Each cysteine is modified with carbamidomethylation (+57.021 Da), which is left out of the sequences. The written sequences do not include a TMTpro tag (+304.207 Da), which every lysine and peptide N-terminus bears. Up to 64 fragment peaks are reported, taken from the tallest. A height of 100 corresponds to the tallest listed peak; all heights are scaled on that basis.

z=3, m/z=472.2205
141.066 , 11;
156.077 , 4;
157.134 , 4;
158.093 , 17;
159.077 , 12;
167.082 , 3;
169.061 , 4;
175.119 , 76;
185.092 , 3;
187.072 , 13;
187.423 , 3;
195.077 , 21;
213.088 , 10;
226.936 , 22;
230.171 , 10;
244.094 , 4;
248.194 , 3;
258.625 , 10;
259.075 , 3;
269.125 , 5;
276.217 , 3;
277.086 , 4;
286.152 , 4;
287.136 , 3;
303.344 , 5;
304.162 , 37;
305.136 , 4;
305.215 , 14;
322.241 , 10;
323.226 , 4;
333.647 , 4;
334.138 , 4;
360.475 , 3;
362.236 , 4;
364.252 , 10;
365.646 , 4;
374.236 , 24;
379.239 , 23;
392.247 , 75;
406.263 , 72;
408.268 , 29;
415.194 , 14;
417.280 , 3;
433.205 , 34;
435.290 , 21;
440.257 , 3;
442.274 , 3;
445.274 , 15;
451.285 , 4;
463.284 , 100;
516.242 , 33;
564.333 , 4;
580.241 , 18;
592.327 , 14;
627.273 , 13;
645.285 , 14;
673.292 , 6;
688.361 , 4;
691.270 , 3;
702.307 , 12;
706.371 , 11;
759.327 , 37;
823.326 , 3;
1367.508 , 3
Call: SAEGGEM[Oxidation]EER
Confidence: very high, 99%
Molecular formula: C49[13C]7H92N14[15N]2O24S
Calculated monoisotopic mass: 1413.6367 Da
Error: +2.1 ppm
Intensity explained: 64%
From protein: Plasma membrane calcium-transporting ATPase 3 (Atp2b3, Q64568)
Protein's organism: Rattus norvegicus
Precursor neutral mass: 1413.640 Da
Residues the ladder does not order: none
Peaks accounted for:
141.066 , 11 = none;
156.077 , 4 = none;
157.134 , 4 = none;
158.093 , 17 = y1-NH3;
159.077 , 12 = internal EG-CO;
167.082 , 3 = none;
169.061 , 4 = internal EG-H2O;
175.119 , 76 = y1;
185.092 , 3 = none;
187.072 , 13 = internal EG;
187.423 , 3 = none;
195.077 , 21 = none;
213.088 , 10 = none;
226.936 , 22 = none;
230.171 , 10 = none;
244.094 , 4 = internal EGG;
248.194 , 3 = none;
258.625 , 10 = none;
259.075 , 3 = internal EM[Oxidation]-H2O;
269.125 , 5 = none;
276.217 , 3 = none;
277.086 , 4 = internal EM[Oxidation];
286.152 , 4 = y2-H2O;
287.136 , 3 = y2-NH3;
303.344 , 5 = none;
304.162 , 37 = y2;
305.136 , 4 = none;
305.215 , 14 = whole tag;
322.241 , 10 = none;
323.226 , 4 = none;
333.647 , 4 = none;
334.138 , 4 = none;
360.475 , 3 = none;
362.236 , 4 = none;
364.252 , 10 = a1;
365.646 , 4 = none;
374.236 , 24 = none;
379.239 , 23 = none;
392.247 , 75 = b1;
406.263 , 72 = none;
408.268 , 29 = none;
415.194 , 14 = y3-H2O;
417.280 , 3 = none;
433.205 , 34 = y3;
435.290 , 21 = a2;
440.257 , 3 = none;
442.274 , 3 = none;
445.274 , 15 = b2-H2O;
451.285 , 4 = none;
463.284 , 100 = b2;
516.242 , 33 = y4-CH4SO;
564.333 , 4 = a3;
580.241 , 18 = y4;
592.327 , 14 = b3;
627.273 , 13 = none;
645.285 , 14 = y5-CH4SO;
673.292 , 6 = none;
688.361 , 4 = b5-H2O;
691.270 , 3 = y5-H2O;
702.307 , 12 = y6-CH4SO;
706.371 , 11 = b5;
759.327 , 37 = y7-CH4SO;
823.326 , 3 = y7;
1367.508 , 3 = none

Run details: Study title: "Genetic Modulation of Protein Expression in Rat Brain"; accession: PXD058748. Organism(s): Rattus norvegicus. Recorded for this sample: material: whole brain. Proteins were proteolysed with trypsin. Note that the data were acquired on Orbitrap Fusion with HCD fragmentation.